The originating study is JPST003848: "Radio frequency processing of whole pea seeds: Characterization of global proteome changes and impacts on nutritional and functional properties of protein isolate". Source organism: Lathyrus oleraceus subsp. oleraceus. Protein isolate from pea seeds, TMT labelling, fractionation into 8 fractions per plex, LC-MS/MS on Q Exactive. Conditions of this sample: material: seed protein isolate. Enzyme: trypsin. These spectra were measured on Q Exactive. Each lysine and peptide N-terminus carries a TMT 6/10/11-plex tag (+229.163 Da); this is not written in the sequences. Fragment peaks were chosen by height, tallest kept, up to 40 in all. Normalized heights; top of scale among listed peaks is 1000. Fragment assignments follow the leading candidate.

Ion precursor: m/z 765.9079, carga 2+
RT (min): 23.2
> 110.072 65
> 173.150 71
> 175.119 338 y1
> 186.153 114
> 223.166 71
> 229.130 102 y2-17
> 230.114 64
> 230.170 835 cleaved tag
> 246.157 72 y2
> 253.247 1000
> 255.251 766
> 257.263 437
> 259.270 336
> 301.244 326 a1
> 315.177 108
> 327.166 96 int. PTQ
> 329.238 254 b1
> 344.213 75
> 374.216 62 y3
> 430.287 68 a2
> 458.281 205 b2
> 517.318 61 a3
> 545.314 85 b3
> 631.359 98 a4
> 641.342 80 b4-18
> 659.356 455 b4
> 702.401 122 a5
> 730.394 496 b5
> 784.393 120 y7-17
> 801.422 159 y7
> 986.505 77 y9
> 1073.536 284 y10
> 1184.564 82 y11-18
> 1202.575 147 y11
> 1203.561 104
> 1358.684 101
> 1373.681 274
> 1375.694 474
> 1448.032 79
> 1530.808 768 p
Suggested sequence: VESNAPTQTQAR, 0.99
Chemical formula: C60[13C]4H108N19[15N]O23
Precursor mass error: +0.8 ppm
Species: Pisum sativum